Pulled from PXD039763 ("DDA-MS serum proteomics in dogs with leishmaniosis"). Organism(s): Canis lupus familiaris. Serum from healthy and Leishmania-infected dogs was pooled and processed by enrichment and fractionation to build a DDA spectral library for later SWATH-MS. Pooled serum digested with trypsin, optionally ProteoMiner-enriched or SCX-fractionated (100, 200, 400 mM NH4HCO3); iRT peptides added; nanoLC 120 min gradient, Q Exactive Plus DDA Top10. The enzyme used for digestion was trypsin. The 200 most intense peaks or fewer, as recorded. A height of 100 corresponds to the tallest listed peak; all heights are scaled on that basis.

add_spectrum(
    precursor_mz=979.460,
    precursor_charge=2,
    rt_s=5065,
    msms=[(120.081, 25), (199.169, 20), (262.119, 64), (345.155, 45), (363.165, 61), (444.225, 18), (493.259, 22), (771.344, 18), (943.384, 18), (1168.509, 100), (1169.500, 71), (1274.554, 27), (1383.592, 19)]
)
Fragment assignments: 493.259 (y5), 771.344 (y7 +YD), 943.384 (y9 +GD), 1168.509 (y11 +PQ), 1383.592 (y13 +TN), 262.119 (b2 +FN), 363.165 (b3 +T), 345.155 (b3-H2O), 444.225 (b4-H2O), 120.081 (imm(F))
Proposed sequence: FNTVITNPQGDYDTSTGK (strong, 90%)
Mods: none
Molecular formula: C84H128N22O32
Calculated monoisotopic mass: 1956.9065 Da
Bonds covered: 7 of 17
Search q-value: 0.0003
Taxon: Canis lupus
Neutral mass: 1956.905 Da
Order not fixed by the main ion series: F1-N2, V4-I5, T6-N7, P8-Q9, G10-D11, Y12-D13, T14-K18